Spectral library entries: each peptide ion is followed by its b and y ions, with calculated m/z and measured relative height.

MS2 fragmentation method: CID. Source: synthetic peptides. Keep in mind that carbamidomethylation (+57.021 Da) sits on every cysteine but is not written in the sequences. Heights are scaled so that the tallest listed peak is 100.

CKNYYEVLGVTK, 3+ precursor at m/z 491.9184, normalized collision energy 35
ion 404.250: 100 = y4
ion 479.210: 83 = b7^2+
ion 429.676: 77 = b6^2+
ion 517.334: 69 = y5
ion 616.403: 54 = y6
ion 745.445: 51 = y7
ion 535.752: 42 = b8^2+
ion 365.155: 31 = b5^2+
ion 536.290: 29 = y9^2+
ion 858.345: 23 = b6
ion 957.413: 16 = b7
ion 308.705: 11 = y6^2+
ion 566.239: 11 = b4
ion 729.302: 11 = b5
ion 564.263: 10 = b9^2+
ion 248.160: 7 = y2
ion 613.797: 7 = b10^2+
ion 664.321: 7 = b11^2+
ion 347.229: 6 = y3
ion 259.171: 5 = y5^2+
ion 454.758: 5 = y8^2+
ion 373.226: 3 = y7^2+
ion 289.133: 1 = b2
ion 593.311: 1 = y10^2+
ion 908.509: 1 = y8

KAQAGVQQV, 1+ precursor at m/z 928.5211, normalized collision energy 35
ion 811.442: 100 = b8
ion 555.325: 99 = b6
ion 683.383: 79 = b7
ion 601.330: 23 = y6
ion 800.426: 22 = y8
ion 729.389: 18 = y7
ion 399.235: 17 = b4
ion 328.198: 9 = b3
ion 456.257: 8 = b5
ion 374.203: 3 = y3
ion 530.293: 2 = y5

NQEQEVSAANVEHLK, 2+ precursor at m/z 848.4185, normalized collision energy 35
ion 968.516: 100 = y9
ion 1067.584: 50 = y10
ion 810.447: 43 = y7
ion 1196.627: 29 = y11
ion 739.410: 28 = y6
ion 881.484: 27 = y8
ion 629.253: 20 = b5
ion 526.298: 16 = y4
ion 728.321: 16 = b6
ion 1324.686: 16 = y12
ion 727.368: 14 = y13^2+
ion 1453.728: 13 = y13
ion 372.151: 12 = b3
ion 1436.640: 10 = b13
ion 397.256: 9 = y3
ion 625.367: 9 = y5
ion 815.353: 9 = b7
ion 1170.539: 8 = b11
ion 718.824: 7 = b13^2+
ion 791.397: 7 = y14^2+
ion 500.210: 6 = b4
ion 957.427: 5 = b9
ion 441.246: 4 = y8^2+
ion 886.390: 4 = b8
ion 775.366: 3 = b14^2+
ion 1071.470: 3 = b10
ion 1299.581: 3 = b12
ion 1549.724: 3 = b14
ion 243.109: 2 = b2
ion 260.197: 2 = y2
ion 484.762: 2 = y9^2+
ion 662.846: 2 = y12^2+

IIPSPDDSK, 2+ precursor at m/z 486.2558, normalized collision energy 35
ion 745.336: 100 = y7
ion 373.172: 99 = y7^2+
ion 227.175: 32 = b2
ion 234.145: 2 = y2

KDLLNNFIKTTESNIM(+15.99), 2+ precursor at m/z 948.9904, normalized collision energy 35
ion 866.467: 100 = b15^2+
ion 958.536: 34 = b8
ion 939.445: 27 = y8
ion 1086.631: 26 = b9
ion 845.452: 19 = b7
ion 1417.769: 18 = b12
ion 809.925: 16 = b14^2+
ion 811.350: 15 = y7
ion 1052.529: 15 = y9
ion 884.943: 10 = y15^2+
ion 1288.726: 10 = b11
ion 710.303: 8 = y6
ion 1187.678: 8 = b10
ion 1199.598: 8 = y10
ion 1313.641: 8 = y11
ion 1427.683: 8 = y12
ion 1618.844: 8 = b14
ion 470.297: 7 = b4
ion 480.212: 7 = y4
ion 698.383: 7 = b6
ion 827.429: 7 = y14^2+
ion 584.340: 5 = b5
ion 1504.801: 5 = b13
ion 1653.852: 5 = y14
ion 279.137: 4 = y2
ion 752.904: 4 = b13^2+
ion 357.213: 3 = b3
ion 393.180: 3 = y3
ion 600.302: 3 = y10^2+
ion 609.255: 3 = y5
ion 714.345: 3 = y12^2+
ion 770.887: 3 = y13^2+
ion 1540.768: 3 = y13
ion 526.768: 1 = y9^2+
ion 644.867: 1 = b11^2+
ion 709.388: 1 = b12^2+
ion 1731.928: 1 = b15

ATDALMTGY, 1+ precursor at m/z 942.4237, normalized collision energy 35
ion 761.350: 100 = b8
ion 704.328: 86 = b7
ion 603.281: 59 = b6
ion 472.240: 26 = b5
ion 471.191: 20 = y4
ion 584.275: 9 = y5
ion 340.150: 5 = y3
ion 359.156: 4 = b4
ion 655.312: 4 = y6
ion 770.339: 4 = y7
ion 288.119: 2 = b3